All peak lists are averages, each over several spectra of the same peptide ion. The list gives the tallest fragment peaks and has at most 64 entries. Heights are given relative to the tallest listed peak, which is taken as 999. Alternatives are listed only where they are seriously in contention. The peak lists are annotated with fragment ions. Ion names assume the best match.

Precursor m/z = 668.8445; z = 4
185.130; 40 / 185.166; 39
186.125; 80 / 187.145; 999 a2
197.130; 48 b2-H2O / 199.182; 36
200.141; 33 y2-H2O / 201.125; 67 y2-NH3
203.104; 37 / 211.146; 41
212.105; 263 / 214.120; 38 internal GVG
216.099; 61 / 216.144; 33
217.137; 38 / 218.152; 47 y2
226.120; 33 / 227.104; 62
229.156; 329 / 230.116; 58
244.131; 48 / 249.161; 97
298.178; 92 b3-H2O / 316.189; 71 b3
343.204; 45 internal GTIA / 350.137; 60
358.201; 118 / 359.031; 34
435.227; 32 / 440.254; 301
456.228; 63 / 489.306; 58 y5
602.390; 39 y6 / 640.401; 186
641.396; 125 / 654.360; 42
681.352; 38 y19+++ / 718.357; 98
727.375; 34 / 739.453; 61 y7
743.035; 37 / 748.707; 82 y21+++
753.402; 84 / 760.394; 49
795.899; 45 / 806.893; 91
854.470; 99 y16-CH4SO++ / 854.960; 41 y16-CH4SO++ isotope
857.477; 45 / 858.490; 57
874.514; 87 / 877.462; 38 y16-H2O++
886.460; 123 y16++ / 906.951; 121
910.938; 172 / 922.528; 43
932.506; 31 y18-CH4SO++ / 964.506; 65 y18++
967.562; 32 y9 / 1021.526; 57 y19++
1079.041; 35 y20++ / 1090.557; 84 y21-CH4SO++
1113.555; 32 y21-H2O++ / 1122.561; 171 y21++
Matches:
1. TLTISDNGVGM(+15.99)TRDEVIDHLGTIAK | high, 99%
Modified residues: oxidation on M11; Elemental formula: C112H190N32O41S; Calculated mass: 2671.3487 Da; Cleavages seen: 11 of 24; Source protein: Chaperone protein HtpG (htpG, P0A6Z3); Position in protein: 75-99; Protein's organism: Escherichia coli

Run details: Origin (species): Escherichia coli. Fragmentation | HCD.